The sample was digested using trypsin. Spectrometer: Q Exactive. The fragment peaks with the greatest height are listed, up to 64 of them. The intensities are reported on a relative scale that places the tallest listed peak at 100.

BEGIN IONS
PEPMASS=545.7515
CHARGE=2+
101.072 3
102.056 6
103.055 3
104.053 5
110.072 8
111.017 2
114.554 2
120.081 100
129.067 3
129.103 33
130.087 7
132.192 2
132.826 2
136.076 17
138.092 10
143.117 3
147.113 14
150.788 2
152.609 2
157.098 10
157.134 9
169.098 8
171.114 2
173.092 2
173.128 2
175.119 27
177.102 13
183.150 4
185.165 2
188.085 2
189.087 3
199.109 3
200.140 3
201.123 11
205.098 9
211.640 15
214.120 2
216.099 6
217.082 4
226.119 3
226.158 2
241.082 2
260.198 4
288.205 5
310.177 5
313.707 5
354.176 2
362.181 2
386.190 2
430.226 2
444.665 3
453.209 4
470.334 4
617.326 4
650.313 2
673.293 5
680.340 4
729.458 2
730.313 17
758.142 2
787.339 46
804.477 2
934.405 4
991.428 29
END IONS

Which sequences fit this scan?
VGFGGGYYDR [0.99]

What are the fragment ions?
120.081: imm(F), 787.339: y7, 129.103: a2, 991.428: y9, 175.119: y1, 730.313: y6, 136.076: imm(Y), 177.102: int GF-CO, 157.098: b2, 205.098: int GF, 673.293: y5, 934.405: y8, 453.209: y3

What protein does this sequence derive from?
Uncharacterized protein YqgN (yqgN, P54491), residues 133 to 142.

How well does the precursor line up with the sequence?
Calculation gives m/z 545.7513, hence an error of +0.4 ppm.